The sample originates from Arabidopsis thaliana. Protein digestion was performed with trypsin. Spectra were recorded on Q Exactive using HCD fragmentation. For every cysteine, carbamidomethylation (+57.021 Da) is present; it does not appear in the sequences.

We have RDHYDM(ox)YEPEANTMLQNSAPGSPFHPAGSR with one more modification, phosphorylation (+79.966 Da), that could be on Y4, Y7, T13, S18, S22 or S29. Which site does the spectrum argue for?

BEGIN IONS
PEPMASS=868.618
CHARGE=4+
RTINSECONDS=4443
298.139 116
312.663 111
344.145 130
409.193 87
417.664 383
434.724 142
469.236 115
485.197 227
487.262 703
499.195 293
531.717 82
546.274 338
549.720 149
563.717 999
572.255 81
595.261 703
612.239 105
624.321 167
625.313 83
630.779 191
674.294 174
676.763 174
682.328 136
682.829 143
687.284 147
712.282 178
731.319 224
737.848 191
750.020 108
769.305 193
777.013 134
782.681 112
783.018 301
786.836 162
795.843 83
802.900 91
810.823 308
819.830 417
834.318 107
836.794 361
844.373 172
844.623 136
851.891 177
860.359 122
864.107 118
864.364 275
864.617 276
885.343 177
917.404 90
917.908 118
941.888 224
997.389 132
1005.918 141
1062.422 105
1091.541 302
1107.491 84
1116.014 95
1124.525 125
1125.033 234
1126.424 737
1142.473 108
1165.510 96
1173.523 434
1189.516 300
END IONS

The evidence from y11^2 at 595.261, y12^2 at 630.779 and y11 at 1189.516 fits S22 and not S18. Agreement with y8^2 at 434.724, y5 at 487.262 and y6 at 624.321 is found for S22 but not for S29. Ion evidence (y11^2 at 595.261, b13^2 at 819.830 and y11 at 1189.516) fits S22, not T13. RDHYDM(ox)YEPEANTMLQNSAPGS(ph)PFHPAGSR, modified at S22.

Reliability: confident
Peak assignments: y5 at 487.262 | y6 at 624.321 | y6^2 at 312.663 | y8^2 at 434.724 | y11 at 1189.516 | y11^2 at 595.261 | y12^2 at 630.779 | y13^2 at 674.294 | y14^2 at 731.319 | y16^2 at 851.891 | y17^2 at 917.404 | y22^2 at 1173.523 | y22^3 at 782.681 | b3 at 409.193 | b4 at 572.255 | b5 at 687.284 | b5^2 at 344.145 | b6 at 834.318 | b6^2 at 417.664 | b7 at 997.389 | b7^2 at 499.195 | b8 at 1126.424 | b8^2 at 563.717 | b9^2 at 612.239 | b10^2 at 676.763 | b11^2 at 712.282 | b12^2 at 769.305 | b13^2 at 819.830 | b14^2 at 885.343 | b15^2 at 941.888 | b16^2 at 1005.918 | y9-H3PO4^2 at 469.236 | y11-H3PO4 at 1091.541 | y11-H3PO4^2 at 546.274 | y13-H3PO4^2 at 625.313 | y14-H3PO4^2 at 682.328 | y15-NH3^2 at 786.836 | y16-H3PO4^2 at 802.900 | y22-H3PO4^2 at 1124.525 | b8-CH4SO at 1062.422 | b13-H2O^2 at 810.823 | parent-H2O^4 at 864.107 | parent-NH3^4 at 864.364 | internal PEA at 298.139 | y14-H3PO4^2 M+1 at 682.829 | y22^3 M+1 at 783.018 | parent-NH3^4 M+1 at 864.617 | y17^2 M+1 at 917.908 | y22-H3PO4^2 M+1 at 1125.033